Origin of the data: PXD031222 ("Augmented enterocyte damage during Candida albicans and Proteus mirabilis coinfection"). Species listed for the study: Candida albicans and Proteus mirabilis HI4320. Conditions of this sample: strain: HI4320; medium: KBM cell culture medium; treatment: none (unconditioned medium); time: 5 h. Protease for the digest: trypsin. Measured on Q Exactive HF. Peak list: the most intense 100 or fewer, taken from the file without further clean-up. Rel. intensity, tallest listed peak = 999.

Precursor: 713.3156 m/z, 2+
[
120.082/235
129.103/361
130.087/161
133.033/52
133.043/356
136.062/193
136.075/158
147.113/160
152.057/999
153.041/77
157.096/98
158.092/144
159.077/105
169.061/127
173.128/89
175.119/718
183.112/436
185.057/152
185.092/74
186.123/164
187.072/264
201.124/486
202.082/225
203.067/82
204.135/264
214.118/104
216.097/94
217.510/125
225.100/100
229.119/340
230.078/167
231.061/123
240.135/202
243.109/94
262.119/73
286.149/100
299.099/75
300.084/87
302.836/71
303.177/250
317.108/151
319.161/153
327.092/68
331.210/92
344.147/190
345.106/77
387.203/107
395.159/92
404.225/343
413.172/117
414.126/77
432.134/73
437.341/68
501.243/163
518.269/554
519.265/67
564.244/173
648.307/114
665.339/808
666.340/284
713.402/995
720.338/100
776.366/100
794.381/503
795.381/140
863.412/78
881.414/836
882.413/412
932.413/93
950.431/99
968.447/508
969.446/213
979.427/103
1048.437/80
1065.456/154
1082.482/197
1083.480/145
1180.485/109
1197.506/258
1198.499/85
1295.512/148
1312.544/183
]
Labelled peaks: y1 at 175.12, y2 at 303.18, y3 at 404.23, y4 at 518.27, y5 at 665.34, y6 at 794.38, y7 at 881.41, y8 at 968.45, y9 at 1082.48, y10 at 1197.51, y11 at 1312.54, b2 at 229.12, b3 at 344.15, y1-NH3 at 158.09, y2-NH3 at 286.15, y3-NH3 at 387.20, y4-NH3 at 501.24, y5-NH3 at 648.31, y6-H2O at 776.37, y7-H2O at 863.41, y8-H2O at 950.43, y9-NH3 at 1065.46, y10-NH3 at 1180.49, y11-NH3 at 1295.51, a2 at 201.12, internal NS at 202.08, internal DD-CO at 203.07, internal NT at 216.10, internal DN at 230.08, internal DD at 231.06, internal FN at 262.12, internal DNS-H2O at 299.10, internal DNS at 317.11, internal DDN at 345.11, internal DDNS at 432.13, imm(F) at 120.08, y5 iso1 at 666.34, y6 iso1 at 795.38, y7 iso1 at 882.41, y8 iso1 at 969.45, y9 iso1 at 1083.48, y10 iso1 at 1198.50
Sequence: LDDNSSEFNTQR, probability 0.99
Chemical formula: C57H88N18O25
Matched intensity: 58%
Backbone bonds with an ion: 11 of 11
Protein match: Succinate dehydrogenase flavoprotein subunit (sdhA, B4ESQ7)
Protein positions: 499-510
Observed mass: 1424.617 Da
Order not shown by the fragments: none